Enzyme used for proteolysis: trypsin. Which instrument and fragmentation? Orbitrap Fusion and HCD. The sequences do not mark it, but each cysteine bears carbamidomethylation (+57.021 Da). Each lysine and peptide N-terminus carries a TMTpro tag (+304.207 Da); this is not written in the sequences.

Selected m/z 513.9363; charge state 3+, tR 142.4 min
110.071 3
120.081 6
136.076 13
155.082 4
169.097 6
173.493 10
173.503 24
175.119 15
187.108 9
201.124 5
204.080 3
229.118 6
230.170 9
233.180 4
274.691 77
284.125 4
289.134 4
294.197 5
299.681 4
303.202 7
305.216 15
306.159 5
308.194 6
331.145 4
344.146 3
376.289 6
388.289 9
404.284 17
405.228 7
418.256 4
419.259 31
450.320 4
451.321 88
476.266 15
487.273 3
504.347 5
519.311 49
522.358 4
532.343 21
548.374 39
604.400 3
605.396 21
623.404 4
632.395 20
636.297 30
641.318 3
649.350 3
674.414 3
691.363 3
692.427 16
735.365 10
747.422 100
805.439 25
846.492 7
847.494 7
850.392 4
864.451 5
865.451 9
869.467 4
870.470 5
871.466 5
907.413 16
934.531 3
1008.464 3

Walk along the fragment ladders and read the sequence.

The 3+ precursor ion, m/z 513.9363, has neutral mass 1538.787 Da.

From the C-terminus, the y series, with water plus one proton (19.018) as its origin:
y1 175.119: +156.101 = R
y2 306.159: +131.040 = M
y3 405.228: +99.069 = V
y4 476.266: +71.038 = A
y5 636.297: +160.031 = C(+57.02)
y6 735.365: +99.068 = V
y7 850.392: +115.027 = D
y8 907.413: +57.021 = G
y9 1008.464: +101.051 = T
Remainder from the last y ion to MH+: 531.33 = maybe A + R, or L/I + N, or Q + V, after taking off the terminal +304.21; order not shown

b ladder from the N-terminus, baseline proton = 1.007:
b1 419.259: +418.252 = N with the terminal +304.21
b2 532.343: +113.084 = L/I
b(n) 805.439: +273.096 = maybe C(+57.02) + L/I, or S + W; order not shown

We match the spectrum to NLTGDVCAVMR, calculated mass 1538.787 Da. The mass differences alone cannot distinguish L from I.

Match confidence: 99%
Peak identities: 175.12 is y1, 306.16 is y2, 405.23 is y3, 476.27 is y4, 636.30 is y5, 735.37 is y6, 850.39 is y7, 907.41 is y8, 1008.46 is y9, 419.26 is b1, 532.34 is b2, 805.44 is b5, 289.13 is y2-17, 504.35 is a2, 605.40 is a3, 331.15 is internal VCA, 305.22 is tag ion